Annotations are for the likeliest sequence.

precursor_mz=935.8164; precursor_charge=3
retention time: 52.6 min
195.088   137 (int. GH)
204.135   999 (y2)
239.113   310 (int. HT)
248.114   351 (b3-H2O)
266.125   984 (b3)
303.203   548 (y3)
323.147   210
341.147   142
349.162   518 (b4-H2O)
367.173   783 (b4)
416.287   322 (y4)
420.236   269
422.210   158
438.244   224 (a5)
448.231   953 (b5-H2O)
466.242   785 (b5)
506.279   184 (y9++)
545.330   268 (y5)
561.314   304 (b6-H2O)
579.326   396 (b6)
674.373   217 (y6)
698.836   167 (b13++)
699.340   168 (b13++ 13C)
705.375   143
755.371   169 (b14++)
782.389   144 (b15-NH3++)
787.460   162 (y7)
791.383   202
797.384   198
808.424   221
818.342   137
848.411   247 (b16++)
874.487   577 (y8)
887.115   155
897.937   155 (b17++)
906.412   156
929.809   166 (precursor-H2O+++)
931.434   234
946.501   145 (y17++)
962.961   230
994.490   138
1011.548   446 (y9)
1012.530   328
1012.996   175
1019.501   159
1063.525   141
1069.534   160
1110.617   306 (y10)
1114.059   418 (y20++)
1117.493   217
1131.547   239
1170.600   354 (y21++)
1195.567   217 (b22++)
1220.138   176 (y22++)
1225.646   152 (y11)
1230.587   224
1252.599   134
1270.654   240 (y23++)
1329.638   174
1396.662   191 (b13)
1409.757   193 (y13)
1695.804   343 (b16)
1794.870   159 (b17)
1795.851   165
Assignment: AGHTVIGYDRNPDLADVHSLEELVGK
Assignment confidence: 99%
Other candidates: none found
Theoretical neutral mass: 2804.4093 Da | Mass error: +6.4 ppm | Explained intensity: 74% | Bond coverage: 17 of 25 | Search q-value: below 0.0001 | Neutral mass: 2804.427 Da

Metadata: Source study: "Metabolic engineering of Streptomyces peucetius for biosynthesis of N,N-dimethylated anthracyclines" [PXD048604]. The analysed material came from Streptomyces peucetius subsp. caesius. Protease for the digest: trypsin. Mass spectrometer: Q Exactive HF. Fragmentation method: HCD.